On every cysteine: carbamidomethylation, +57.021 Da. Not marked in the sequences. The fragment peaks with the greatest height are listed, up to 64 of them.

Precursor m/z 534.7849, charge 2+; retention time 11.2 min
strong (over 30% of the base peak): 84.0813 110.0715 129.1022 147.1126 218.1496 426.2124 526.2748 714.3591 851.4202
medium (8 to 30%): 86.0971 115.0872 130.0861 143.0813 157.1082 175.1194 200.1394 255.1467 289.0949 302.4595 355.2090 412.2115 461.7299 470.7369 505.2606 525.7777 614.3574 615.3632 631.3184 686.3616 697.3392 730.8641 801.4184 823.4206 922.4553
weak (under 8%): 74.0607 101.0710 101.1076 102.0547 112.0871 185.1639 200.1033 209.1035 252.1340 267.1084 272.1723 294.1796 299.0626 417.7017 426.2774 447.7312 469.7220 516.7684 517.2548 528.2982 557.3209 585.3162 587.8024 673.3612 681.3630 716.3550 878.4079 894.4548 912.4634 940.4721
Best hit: RPSMIEHAK (99%)
Chemical formula: C45H77N15O13S; Monoisotopic mass: 1067.5546 Da; Error: +0.6 ppm; Explained intensity: 74%; Organism: Nasonia vitripennis; Neutral mass: 1067.555 Da; Residues whose order the peaks leave open: P2-I5
Annotated peaks:
84.08,imm(K-NH3)
86.10,imm(L/I)
101.11,imm(K)
102.05,imm(E)
110.07,imm(H)
112.09,imm(R-NH3)
129.10,y1-H2O
130.09,y1-NH3
147.11,y1
200.14,y2-H2O
209.10,HA internal
218.15,y2
267.11,EH internal
355.21,y3
417.70,b7-NH3²⁺
426.21,b7²⁺
447.73,y8-H2O²⁺
461.73,b8²⁺
525.78,parent-H2O²⁺
526.27,parent-NH3²⁺
557.32,a5
585.32,b5
686.36,a6
697.34,b6-NH3
714.36,b6
823.42,a7
851.42,b7
894.45,y8-H2O
912.46,y8
922.46,b8

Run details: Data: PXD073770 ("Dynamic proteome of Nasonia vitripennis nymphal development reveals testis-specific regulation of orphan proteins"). The sample derives from Nasonia vitripennis. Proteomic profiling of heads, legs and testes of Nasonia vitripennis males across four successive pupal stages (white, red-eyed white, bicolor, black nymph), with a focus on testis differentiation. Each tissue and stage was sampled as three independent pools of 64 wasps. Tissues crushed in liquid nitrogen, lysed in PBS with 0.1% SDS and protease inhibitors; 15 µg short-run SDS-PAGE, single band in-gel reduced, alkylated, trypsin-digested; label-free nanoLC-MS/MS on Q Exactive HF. The protease here was trypsin. Instrument | Q Exactive HF.